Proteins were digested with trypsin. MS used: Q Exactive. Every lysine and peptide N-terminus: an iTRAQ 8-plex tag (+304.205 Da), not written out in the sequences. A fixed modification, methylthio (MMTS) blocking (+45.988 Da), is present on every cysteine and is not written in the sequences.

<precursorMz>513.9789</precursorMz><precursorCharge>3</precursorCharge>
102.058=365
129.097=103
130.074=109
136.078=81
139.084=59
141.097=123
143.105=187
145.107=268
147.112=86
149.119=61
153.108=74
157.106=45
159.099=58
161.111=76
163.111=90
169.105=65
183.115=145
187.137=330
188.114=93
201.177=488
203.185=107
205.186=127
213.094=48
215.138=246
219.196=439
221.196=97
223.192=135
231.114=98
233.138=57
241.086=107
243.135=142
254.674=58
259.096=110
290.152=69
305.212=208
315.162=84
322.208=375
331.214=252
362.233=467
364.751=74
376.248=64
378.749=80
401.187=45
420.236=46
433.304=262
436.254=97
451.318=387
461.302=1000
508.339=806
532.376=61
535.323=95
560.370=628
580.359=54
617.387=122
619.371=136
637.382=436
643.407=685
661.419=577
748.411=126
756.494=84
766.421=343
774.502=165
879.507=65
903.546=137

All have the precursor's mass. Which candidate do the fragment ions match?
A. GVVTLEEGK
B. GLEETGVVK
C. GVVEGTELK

Pick A, GVVTLEEGK. Totals of matched b and y ions: 12 for A, 2 for B and 4 for C.

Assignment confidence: firm
Fragment matches: 451.32: y1 +K; 508.34: y2 +G; 254.67: y2++; 637.38: y3 +E; 766.42: y4 +E; 879.51: y5 +L; 362.23: b1 +G; 461.30: b2 +V; 560.37: b3 +V; 661.42: b4 +T; 774.50: b5 +L; 903.55: b6 +E; 619.37: y3-H2O; 748.41: y4-H2O; 643.41: b4-H2O; 756.49: b5-H2O; 433.30: a2; 532.38: a3; 215.14: internal-TL; 243.14: internal-LE; 305.21: tag ion